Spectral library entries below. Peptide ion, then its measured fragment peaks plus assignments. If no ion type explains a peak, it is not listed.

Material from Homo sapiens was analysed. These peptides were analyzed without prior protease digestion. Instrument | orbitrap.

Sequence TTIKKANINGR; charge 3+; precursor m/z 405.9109
```text
(84.08,21) [K-NH3 immonium]
(86.10,37) [L/I immonium]
(112.09,2) [R-NH3 immonium]
(175.11,26) [a2]
(185.09,9) [b2-H2O]
(187.14,16) [internal-TI-CO]
(197.13,2) [internal-TI-H2O]
(203.10,17) [b2]
(215.14,2) [internal-TI]
(232.14,7) [y2]
(242.19,6) [internal-IK]
(257.20,5) [internal-KK]
(329.16,2) [y3-NH3]
(346.18,33) [y3]
(378.21,4) [y7-NH3(2+)]
(442.26,12) [y8-NH3(2+)]
(459.27,16) [y4]
(498.81,4) [y9-NH3(2+)]
(573.31,21) [y5]
(644.35,52) [y6]
(755.42,6) [y7-NH3]
(772.44,94) [y7]
(900.54,100) [y8]
(1013.62,55) [y9]
(1096.66,4) [y10-H2O]
(1114.67,50) [y10]
```
Chance of being right: 99%

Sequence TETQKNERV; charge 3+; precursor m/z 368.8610
```text
(84.04,41) [E-H2O immonium]
(84.08,33) [K-NH3 immonium]
(101.07,17) [Q immonium]
(102.06,14) [E immonium]
(118.09,3) [y1]
(203.10,88) [a2]
(212.10,6) [internal-TQ-H2O]
(213.09,12) [b2-H2O]
(230.11,25) [internal-TQ]
(231.10,25) [b2]
(274.19,11) [y2]
(314.68,6) [y5-NH3(2+)]
(323.19,9) [y5(2+)]
(362.85,7) [precursor-H2O(3+)]
(378.21,18) [y6-H2O(2+)]
(387.22,4) [y6(2+)]
(403.23,19) [y3]
(428.73,8) [y7-H2O(2+)]
(429.23,15) [y7-NH3(2+)]
(500.25,6) [y4-NH3]
(517.27,80) [y4]
(645.37,100) [y5]
(756.41,48) [y6-NH3]
(773.42,13) [y6]
(874.48,77) [y7]
(985.51,72) [y8-H2O]
(1003.52,28) [y8]
```
Chance of being right: 99%

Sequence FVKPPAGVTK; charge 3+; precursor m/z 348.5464
```text
(74.06,8) [y1(2+)]
(84.08,30) [K-NH3 immonium]
(116.07,8) [y2-NH3(2+)]
(120.08,100) [F immonium]
(129.10,80) [y1-H2O]
(130.09,7) [y1-NH3]
(147.11,9) [y1]
(219.15,23) [a2]
(248.16,15) [y2]
(404.25,15) [y4]
(472.29,16) [b4]
(475.29,8) [y5]
(572.34,24) [y6]
(669.39,97) [y7]
(797.48,8) [y8]
```
Chance of being right: 99%

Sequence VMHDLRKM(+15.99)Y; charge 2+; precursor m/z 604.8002
```text
(84.08,5) [K-NH3 immonium]
(86.10,4) [L/I immonium]
(104.05,2) [M immonium]
(110.07,21) [H immonium]
(136.08,2) [Y immonium]
(203.12,16) [a2]
(231.12,2) [b2]
(253.09,6) [internal-HD]
(265.12,1) [y2-CH4SO]
(269.11,3) [internal-MH]
(329.11,1) [y2]
(350.17,2) [b3-H2O]
(368.18,7) [b3]
(483.20,3) [b4]
(505.75,1) [b8-NH3(2+)]
(595.80,1) [precursor-H2O(2+)]
(596.29,3) [b5]
(662.40,11) [y5-CH4SO]
(726.40,14) [y5]
(777.43,16) [y6-CH4SO]
(841.42,23) [y6]
(880.48,2) [b7]
(914.49,69) [y7-CH4SO]
(960.47,3) [y7-H2O]
(978.48,100) [y7]
(1027.52,3) [b8]
(1045.53,26) [y8-CH4SO]
(1109.52,31) [y8]
(1208.59,63) [precursor]
```
Chance of being right: 99%

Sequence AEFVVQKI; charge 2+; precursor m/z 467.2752
```text
(72.08,32) [V immonium]
(84.05,14) [E-H2O immonium]
(84.08,7) [K-NH3 immonium]
(86.10,42) [L/I immonium]
(101.07,19) [Q immonium]
(102.06,21) [E immonium]
(120.08,58) [F immonium]
(132.10,12) [y1]
(171.15,3) [internal-VV-CO]
(173.09,100) [a2]
(199.14,3) [internal-VV]
(201.09,86) [b2]
(219.15,34) [internal-FV-CO]
(228.14,35) [internal-VQ]
(243.17,4) [y2-NH3]
(247.15,24) [internal-FV]
(257.16,10) [internal-QK]
(260.20,50) [y2]
(327.20,5) [internal-VVQ]
(346.21,8) [internal-FVV]
(348.16,25) [b3]
(356.23,5) [internal-VQK]
(370.25,13) [y3-H2O]
(371.23,18) [y3-NH3]
(388.26,16) [y3]
(474.27,7) [internal-FVVQ]
(487.33,48) [y4]
(586.39,24) [y5]
(716.44,3) [y6-NH3]
(733.46,35) [y6]
```
Chance of being right: 99%